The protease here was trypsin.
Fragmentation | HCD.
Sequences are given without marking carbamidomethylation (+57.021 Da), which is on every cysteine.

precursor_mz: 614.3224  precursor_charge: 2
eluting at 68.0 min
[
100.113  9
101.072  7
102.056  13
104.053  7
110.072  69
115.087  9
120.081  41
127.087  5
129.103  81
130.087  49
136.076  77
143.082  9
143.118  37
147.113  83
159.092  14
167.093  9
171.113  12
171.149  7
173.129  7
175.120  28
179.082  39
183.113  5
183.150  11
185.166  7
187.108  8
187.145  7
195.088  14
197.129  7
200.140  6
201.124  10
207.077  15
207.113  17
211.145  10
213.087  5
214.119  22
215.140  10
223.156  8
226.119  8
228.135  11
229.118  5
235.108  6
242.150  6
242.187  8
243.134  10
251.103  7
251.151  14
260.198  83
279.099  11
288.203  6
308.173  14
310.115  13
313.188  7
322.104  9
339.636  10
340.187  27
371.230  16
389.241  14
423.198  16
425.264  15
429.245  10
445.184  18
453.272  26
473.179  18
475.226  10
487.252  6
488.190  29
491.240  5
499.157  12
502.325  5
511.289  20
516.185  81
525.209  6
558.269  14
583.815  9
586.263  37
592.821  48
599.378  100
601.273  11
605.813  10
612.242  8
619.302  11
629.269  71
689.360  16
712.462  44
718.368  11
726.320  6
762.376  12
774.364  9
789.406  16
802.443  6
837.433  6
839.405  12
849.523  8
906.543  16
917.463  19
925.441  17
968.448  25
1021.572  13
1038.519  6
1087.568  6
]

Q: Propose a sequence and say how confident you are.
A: [Carbamyl]-YDGHLPIEIK
Estimated confidence: 99%

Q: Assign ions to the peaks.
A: [(102.056, "imm. E"), (110.072, "imm. H"), (129.103, "y1-H2O"), (130.087, "y1-NH3"), (136.076, "imm. Y"), (147.113, "y1"), (167.093, "int GH-CO"), (179.082, "a1"), (183.150, "int LP-CO"), (195.088, "int GH"), (207.077, "b1"), (211.145, "int LP"), (215.140, "int IE-CO"), (223.156, "int HL-CO"), (242.187, "y2-H2O"), (243.134, "int IE"), (251.151, "int HL"), (260.198, "y2"), (308.173, "int GHL"), (310.115, "int DGH"), (322.104, "b2"), (340.187, "int PIE"), (371.230, "y3-H2O"), (389.241, "y3"), (423.198, "int DGHL"), (425.264, "y7++"), (453.272, "int LPIE"), (488.190, "a4"), (502.325, "y4"), (511.289, "y9++"), (516.185, "b4"), (599.378, "y5"), (601.273, "a5"), (605.813, "prec-NH3++"), (629.269, "b5"), (712.462, "y6"), (726.320, "b6"), (839.405, "b7"), (849.523, "y7"), (906.543, "y8"), (968.448, "b8"), (1021.572, "y9")]

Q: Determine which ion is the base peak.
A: What appears at m/z 599.378 is y5, namely the last 5 residues (PIEIK), charge 1+.

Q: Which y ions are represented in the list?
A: y1, y2, y3, y4, y5, y6, y7, y8 and y9.

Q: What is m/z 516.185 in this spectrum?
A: The peak at m/z 516.185 is assigned to b4, which represents the first 4 residues (YDGH), charge 1+.

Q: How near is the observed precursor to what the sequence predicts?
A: The m/z should be 614.3220 in theory, so the error is +0.6 ppm.